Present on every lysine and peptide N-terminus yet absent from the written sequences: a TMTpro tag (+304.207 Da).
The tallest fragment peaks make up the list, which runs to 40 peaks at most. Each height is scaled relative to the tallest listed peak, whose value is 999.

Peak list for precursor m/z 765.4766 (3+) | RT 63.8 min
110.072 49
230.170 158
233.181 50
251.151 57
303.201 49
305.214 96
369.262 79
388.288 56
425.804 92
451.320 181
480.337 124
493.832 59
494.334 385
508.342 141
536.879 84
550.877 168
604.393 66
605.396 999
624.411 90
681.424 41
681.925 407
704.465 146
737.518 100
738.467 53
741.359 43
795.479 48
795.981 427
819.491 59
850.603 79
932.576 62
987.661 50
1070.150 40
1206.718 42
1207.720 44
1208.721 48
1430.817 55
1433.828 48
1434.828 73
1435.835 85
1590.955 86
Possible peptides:
* KIHLFDIDVPGK [firm]
Formula: C89[13C]21H179N19[15N]6O26
Monoisotopic mass: 2293.3980 Da
Error: +4.4 ppm
Bond coverage: 11 of 11
Protein match: Omega-amidase NIT2 (Nit2, Q9JHW2)
Taxon: Mus musculus
Labelled peaks:
m/z 451.320: y1
m/z 508.342: y2
m/z 605.396: y3
m/z 303.201: y3²⁺
m/z 704.465: y4
m/z 819.491: y5
m/z 932.576: y6
m/z 737.518: b1
m/z 369.262: b1²⁺
m/z 850.603: b2
m/z 425.804: b2²⁺
m/z 987.661: b3
m/z 494.334: b3²⁺
m/z 550.877: b4²⁺
m/z 624.411: b5²⁺
m/z 681.925: b6²⁺
m/z 738.467: b7²⁺
m/z 1590.955: b8
m/z 795.981: b8²⁺
m/z 251.151: internal-IH
m/z 110.072: imm. H
m/z 305.214: cleaved tag

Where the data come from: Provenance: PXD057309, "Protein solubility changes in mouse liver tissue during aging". Sample source (organism): Mus musculus. Recorded for this sample: run type: fraction series; material: liver; fraction: 15. Digest: trypsin. For these measurements the instrument was Orbitrap Exploris 480 and fragmentation was done by HCD.